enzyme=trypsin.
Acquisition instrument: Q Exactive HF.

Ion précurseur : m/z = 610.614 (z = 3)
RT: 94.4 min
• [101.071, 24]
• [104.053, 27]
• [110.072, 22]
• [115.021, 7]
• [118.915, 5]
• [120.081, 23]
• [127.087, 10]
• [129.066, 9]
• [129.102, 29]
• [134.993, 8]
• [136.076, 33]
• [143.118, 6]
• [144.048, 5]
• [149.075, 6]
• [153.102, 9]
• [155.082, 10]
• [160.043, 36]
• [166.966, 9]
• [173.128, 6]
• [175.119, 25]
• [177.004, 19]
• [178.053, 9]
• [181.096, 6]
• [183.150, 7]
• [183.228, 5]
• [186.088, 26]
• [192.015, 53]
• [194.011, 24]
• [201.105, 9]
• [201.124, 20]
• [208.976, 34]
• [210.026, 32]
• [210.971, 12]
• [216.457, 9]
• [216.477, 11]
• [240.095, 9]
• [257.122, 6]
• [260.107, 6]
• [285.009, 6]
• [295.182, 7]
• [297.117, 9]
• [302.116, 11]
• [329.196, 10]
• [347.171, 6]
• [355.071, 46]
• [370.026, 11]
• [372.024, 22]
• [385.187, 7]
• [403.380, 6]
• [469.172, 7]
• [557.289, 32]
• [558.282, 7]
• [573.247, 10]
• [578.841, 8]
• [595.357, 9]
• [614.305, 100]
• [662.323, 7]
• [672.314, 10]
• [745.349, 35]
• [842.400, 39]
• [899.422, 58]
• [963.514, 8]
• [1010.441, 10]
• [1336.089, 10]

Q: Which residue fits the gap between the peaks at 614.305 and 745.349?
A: They sit 131.044 apart, and that matches methionine (M) (residue mass 131.040).

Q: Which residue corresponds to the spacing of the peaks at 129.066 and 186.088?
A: The peaks are 57.022 apart, matching glycine (G) with residue mass 57.021.

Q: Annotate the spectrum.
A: 175.119: y(1) | 329.196: y(3) | 557.289: y(5) | 614.305: y(6) | 745.349: y(7) | 842.400: y(8) | 899.422: y(9) | 129.066: b(2) | 186.088: b(3) | 257.122: b(4) | 385.187: b(5) | 573.247: b(7) | 672.314: b(8) | 1010.441: y(10)-NH3 | 101.071: a(2) | 104.053: imm(M)

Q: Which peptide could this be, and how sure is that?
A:
1. AGGAQMGVMQGPMGPMGPR [99%]